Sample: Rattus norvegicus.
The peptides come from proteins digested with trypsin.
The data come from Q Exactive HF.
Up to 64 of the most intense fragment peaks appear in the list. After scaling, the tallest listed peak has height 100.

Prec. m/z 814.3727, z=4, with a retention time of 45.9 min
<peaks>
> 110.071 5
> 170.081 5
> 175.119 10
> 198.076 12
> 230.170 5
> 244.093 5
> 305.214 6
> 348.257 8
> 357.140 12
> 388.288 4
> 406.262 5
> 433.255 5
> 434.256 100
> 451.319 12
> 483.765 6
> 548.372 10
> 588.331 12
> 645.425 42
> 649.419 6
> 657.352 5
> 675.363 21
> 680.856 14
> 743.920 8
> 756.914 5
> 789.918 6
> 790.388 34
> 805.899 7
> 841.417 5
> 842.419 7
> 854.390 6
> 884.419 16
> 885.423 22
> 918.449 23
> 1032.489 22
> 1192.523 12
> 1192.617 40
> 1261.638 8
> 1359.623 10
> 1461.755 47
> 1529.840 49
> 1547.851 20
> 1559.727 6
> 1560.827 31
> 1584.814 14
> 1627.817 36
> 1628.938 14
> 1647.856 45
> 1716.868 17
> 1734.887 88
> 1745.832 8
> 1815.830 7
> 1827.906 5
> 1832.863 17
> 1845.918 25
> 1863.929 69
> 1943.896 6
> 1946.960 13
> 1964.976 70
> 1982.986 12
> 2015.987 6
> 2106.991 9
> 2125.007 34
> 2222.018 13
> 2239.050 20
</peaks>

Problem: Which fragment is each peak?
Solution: 175.119: y1 | 483.765: y8++ | 1192.617: y10 | 1359.623: y11 | 1559.727: y13 | 1745.832: y15 | 1832.863: y16 | 434.256: b1 | 588.331: b3 | 675.363: b4 | 790.388: b5 | 918.449: b6 | 1032.489: b7 | 1192.523: b8 | 1261.638: y11-H3PO4 | 680.856: y12-H3PO4++ | 1461.755: y13-H3PO4 | 1560.827: y14-H3PO4 | 1647.856: y15-H3PO4 | 1734.887: y16-H3PO4 | 1815.830: y16-NH3 | 1863.929: y17-H3PO4 | 1943.896: y17-H2O | 1964.976: y18-H3PO4 | 2125.007: y19-H3PO4 | 2239.050: y20-H3PO4 | 657.352: b4-H2O | 406.262: a1 | 244.093: int. DQ | 357.140: int. PGSD | 110.071: Imm-H | 305.214: whole tag

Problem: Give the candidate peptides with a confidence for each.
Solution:
#1 (tmtpro)-EPGSDQNC(cam)TESSVTVS(ph)PEREHVAQAR | 99%

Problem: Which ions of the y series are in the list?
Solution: y1, y8, y10, y11, y13, y15 and y16.